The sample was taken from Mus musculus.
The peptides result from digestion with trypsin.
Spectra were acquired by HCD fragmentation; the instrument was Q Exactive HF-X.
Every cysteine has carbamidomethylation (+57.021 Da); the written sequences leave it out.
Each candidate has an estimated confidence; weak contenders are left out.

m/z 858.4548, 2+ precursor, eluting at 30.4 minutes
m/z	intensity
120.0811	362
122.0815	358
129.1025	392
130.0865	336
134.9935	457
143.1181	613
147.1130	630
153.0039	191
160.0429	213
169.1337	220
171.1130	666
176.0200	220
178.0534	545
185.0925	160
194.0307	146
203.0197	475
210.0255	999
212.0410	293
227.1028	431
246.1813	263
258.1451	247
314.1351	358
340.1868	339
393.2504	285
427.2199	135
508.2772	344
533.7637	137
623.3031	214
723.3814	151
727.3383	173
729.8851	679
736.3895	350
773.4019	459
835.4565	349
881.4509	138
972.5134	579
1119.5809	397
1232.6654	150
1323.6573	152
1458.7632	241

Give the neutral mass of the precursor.
1714.895 Da, from (m/z − 1.00728) × 2.

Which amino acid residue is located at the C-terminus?
It is lysine (K).

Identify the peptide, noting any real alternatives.
  AVSPELFHVIDDFVK 0.99

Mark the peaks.
147.11: y1 | 246.18: y2 | 393.25: y3 | 508.28: y4 | 623.30: y5 | 736.39: y6 | 835.46: y7 | 972.51: y8 | 1119.58: y9 | 1232.67: y10 | 1458.76: y12 | 729.89: y12²⁺ | 773.40: y13²⁺ | 171.11: b2 | 258.15: b3 | 881.45: b8 | 1323.66: b12 | 129.10: y1-H2O | 130.09: y1-NH3 | 143.12: a2 | 185.09: int(SP) | 227.10: int(PE) | 314.14: int(SPE) | 340.19: int(PEL) | 427.22: int(SPEL) | 723.38: int(PELFHV) | 120.08: imm F

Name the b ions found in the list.
b2, b3, b8 and b12.

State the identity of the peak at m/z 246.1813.
The signal at m/z 246.1813 corresponds to y2, namely the last 2 residues (VK), charge 1+.